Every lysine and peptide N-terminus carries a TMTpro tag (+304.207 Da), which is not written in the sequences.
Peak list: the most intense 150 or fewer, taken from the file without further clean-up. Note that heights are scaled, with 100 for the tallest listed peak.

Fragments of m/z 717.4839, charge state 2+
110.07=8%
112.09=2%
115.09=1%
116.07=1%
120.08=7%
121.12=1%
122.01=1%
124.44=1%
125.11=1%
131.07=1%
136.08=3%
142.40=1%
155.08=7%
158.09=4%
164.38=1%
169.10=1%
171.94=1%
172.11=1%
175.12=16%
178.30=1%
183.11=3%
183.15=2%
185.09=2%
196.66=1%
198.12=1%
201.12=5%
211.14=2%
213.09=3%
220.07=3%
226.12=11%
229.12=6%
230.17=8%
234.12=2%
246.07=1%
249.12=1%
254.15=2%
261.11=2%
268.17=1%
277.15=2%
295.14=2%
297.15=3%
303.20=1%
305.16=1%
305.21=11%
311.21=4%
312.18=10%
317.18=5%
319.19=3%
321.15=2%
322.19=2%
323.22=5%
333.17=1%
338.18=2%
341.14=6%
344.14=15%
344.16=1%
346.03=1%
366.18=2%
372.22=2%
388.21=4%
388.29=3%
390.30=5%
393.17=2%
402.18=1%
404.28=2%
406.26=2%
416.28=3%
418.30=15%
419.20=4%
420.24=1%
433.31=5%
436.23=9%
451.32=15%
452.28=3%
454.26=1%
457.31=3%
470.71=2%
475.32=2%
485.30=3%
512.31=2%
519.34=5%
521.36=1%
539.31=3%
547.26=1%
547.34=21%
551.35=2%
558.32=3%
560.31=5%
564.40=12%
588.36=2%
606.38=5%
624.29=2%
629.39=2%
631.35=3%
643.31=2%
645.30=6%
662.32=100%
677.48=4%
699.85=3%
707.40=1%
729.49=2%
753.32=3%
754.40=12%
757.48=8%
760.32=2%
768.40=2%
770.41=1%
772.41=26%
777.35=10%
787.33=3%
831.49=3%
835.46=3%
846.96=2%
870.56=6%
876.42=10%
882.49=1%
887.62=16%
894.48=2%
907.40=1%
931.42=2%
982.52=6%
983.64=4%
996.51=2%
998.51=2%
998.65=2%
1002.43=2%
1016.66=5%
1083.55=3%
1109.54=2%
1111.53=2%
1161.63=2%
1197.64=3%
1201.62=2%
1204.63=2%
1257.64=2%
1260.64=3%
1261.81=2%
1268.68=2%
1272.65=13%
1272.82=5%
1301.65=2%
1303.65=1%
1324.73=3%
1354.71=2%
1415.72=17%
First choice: LEPLILK (doubtful, 20%) / IEPILLK (doubtful, 20%) / LEPILLK (doubtful, 20%) / LEPLLLK (doubtful, 20%)
Neutral mass: 1432.953 Da
Peaks accounted for (first sequence): 451.32 y1; 564.40 y2; 677.48 y3; 887.62 y5; 1016.66 y6; 418.30 b1; 547.34 b2; 757.48 b4; 870.56 b5; 983.64 b6; 433.31 y1-H2O; 998.65 y6-H2O; 390.30 a1; 519.34 a2; 729.49 a4; 305.21 tag ion

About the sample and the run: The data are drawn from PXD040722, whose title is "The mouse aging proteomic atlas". The sample comes from Mus musculus. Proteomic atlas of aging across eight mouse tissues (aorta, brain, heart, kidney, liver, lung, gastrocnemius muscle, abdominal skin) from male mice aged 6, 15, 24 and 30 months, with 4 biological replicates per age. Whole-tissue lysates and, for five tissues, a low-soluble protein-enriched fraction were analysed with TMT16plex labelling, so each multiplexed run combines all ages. Sample conditions: strain: C57BL/6J; genotype: wild type; mixed in run: ages 6, 15, 24 and 30 months. The digestion used trypsin. Acquisition was done on Orbitrap Fusion Lumos.